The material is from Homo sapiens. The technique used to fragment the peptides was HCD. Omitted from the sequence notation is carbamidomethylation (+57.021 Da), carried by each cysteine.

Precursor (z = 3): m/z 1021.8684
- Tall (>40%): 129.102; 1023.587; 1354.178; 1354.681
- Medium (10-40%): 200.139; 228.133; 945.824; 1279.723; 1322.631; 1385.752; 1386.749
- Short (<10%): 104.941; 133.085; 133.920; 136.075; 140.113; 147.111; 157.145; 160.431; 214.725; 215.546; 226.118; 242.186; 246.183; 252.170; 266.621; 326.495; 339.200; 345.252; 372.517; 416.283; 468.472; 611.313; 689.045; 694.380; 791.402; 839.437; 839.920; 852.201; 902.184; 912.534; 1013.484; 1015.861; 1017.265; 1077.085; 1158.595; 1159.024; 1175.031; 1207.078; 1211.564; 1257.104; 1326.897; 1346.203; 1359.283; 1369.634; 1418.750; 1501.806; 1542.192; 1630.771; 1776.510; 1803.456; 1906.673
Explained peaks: y1-H2O at 129.102, immonium Y at 136.075, y1 at 147.111, a2 at 200.139, b2 at 228.133, y2 at 246.183, b3-NH3 at 339.200, y3 at 345.252, y4 at 416.283, b15++ at 839.437, y8 at 912.534, y25+++ at 945.824, parent-NH3+++ at 1015.861, y24++ at 1354.178, y24++ iso1 at 1354.681, y12 at 1385.752, y12 iso1 at 1386.749
Proposed peptide: NLKPVVAEFYGSKEDPQTFYYAVAVVK via the M+1 peak
Reliability: 0.75
Competing matches: NLKPVVAEFYGSKEDPQ[Deamidated]TFYYAVAVVK (confidence 0.15)
The 1 Da shift has two readings: isotope or deamidation.
Protein match: Serotransferrin (TF, P02787)
Position in protein: 95-121
Species: Homo sapiens
Precursor neutral mass: 3062.583 Da (M+1 peak)